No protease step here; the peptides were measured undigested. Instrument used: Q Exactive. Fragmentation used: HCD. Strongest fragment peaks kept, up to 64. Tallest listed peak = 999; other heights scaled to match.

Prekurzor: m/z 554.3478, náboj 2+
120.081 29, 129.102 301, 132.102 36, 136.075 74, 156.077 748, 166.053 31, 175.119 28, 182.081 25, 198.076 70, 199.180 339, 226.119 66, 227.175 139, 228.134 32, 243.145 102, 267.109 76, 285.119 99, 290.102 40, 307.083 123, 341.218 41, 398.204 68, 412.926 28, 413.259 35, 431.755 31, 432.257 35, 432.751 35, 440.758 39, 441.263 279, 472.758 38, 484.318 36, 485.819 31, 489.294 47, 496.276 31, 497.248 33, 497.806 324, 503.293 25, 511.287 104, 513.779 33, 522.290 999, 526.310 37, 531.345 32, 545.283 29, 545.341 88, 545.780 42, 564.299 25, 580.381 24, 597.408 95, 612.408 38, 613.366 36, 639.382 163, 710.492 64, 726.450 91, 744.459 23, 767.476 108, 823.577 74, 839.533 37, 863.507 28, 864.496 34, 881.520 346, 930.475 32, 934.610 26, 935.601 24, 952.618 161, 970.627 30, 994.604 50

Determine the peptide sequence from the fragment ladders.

From precursor m/z 554.3478 and charge 2+, the neutral mass comes to 1106.681 Da.

We read the y series from the C-terminus, starting from water plus a proton (19.018):
y1 156.077: +137.059 = H
y2 285.119: +129.042 = E
y3 398.204: +113.085 = L/I
y4 511.287: +113.083 = L/I
y5 639.382: +128.095 = K
y6 767.476: +128.094 = K
y7 881.520: +114.044 = N
y8 994.604: +113.084 = L/I
Beyond the last y ion, up to the whole peptide (MH+): 113.08 = L/I

With a proton (1.007) as the starting point, the b ladder from the N-terminus reads:
b2 227.175: +226.168 = maybe L/I + L/I
b3 341.218: +114.043 = N
b5 597.408: +256.190 = maybe K + K
b6 710.492: +113.084 = L/I
b7 823.577: +113.085 = L/I
b8 952.618: +129.041 = E
Delta mass, final b ion to full peptide (MH+ minus water): 137.06 = H

Matched peptide: ILNKKLLEH. Calculated mass: 1106.681 Da. The mass differences alone cannot distinguish L from I.

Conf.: 99%
Fragment annotation:
156.08  y1+
199.18  a2+
227.18  b2+
228.13  int LN
243.15  int NK
267.11  y2-H2O+
285.12  y2+
341.22  b3+
398.20  y3+
432.26  y7-H2O++
432.75  y7-NH3++
441.26  y7++
489.29  y8-NH3++
497.81  y8++
511.29  y4+
545.34  p-H2O++
580.38  b5-NH3+
597.41  b5+
639.38  y5+
710.49  b6+
767.48  y6+
823.58  b7+
863.51  y7-H2O+
864.50  y7-NH3+
881.52  y7+
934.61  b8-H2O+
952.62  b8+
994.60  y8+